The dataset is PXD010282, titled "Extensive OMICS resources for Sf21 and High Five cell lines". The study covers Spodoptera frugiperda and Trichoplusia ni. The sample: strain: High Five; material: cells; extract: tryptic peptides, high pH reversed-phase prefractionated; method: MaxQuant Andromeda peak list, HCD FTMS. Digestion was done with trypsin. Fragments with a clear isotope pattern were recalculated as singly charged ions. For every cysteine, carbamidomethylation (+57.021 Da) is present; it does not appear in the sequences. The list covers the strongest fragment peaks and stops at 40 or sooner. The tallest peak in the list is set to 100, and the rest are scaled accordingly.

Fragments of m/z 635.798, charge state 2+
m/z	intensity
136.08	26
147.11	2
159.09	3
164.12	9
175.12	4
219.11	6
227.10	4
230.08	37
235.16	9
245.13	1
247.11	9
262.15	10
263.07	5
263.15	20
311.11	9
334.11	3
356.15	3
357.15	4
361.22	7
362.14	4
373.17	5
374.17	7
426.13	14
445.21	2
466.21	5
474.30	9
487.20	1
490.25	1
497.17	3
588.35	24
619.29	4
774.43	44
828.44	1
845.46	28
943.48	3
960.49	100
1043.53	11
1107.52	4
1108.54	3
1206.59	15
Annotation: 175.12 = y1 +R; 262.15 = y2 +S; 361.22 = y3 +V; 474.30 = y4 +L; 588.35 = y5 +N; 774.43 = y6 +W; 845.46 = y7 +A; 960.49 = y8 +D; 1107.52 = y9 +M[+15.9949]; 311.11 = b2 +YM[+15.9949]; 426.13 = b3 +D; 497.17 = b4 +A; 245.13 = y2-NH3; 828.44 = y7-NH3; 1043.53 = y9-CH4SO; 247.11 = b2-CH4SO; 362.14 = b3-CH4SO; 263.07 = int M[+15.9949]D; 334.11 = int M[+15.9949]DA; 487.20 = int DAWN; 136.08 = Y immonium; 159.09 = W immonium
Sequences that fit: {"YM[+15.9949]DAWNLVSR": "99%"}
Molecular formula: C56H83N15O17S
Monoisotopic mass: 1269.5812 Da
Intensity explained: 70%
Bond coverage: 9 of 9
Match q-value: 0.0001
Observed mass: 1269.581 Da
Residues whose order the peaks leave open: none